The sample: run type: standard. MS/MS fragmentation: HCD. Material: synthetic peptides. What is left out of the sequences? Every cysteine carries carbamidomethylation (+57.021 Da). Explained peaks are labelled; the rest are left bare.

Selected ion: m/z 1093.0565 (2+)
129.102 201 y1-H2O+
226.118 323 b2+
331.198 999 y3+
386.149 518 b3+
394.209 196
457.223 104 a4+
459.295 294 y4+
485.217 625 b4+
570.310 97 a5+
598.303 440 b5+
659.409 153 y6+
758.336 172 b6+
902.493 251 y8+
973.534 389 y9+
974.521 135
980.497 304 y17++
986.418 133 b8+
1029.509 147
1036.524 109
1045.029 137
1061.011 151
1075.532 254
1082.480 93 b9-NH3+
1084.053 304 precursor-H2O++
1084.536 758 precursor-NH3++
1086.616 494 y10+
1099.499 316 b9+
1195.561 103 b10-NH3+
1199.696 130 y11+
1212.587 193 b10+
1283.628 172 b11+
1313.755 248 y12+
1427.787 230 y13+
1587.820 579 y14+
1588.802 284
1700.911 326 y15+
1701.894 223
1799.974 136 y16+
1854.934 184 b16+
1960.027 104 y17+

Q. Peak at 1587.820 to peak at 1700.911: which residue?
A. With a residue mass of 113.084, leucine or isoleucine (L/I) matches the gap of 113.091.

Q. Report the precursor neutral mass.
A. Evaluating 2 × (m/z − 1.00728) gives 2184.098 Da.

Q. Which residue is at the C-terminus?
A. Residue: lysine (K).

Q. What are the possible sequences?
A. PQCVICNNILANESLKPSK
Certainty: 99%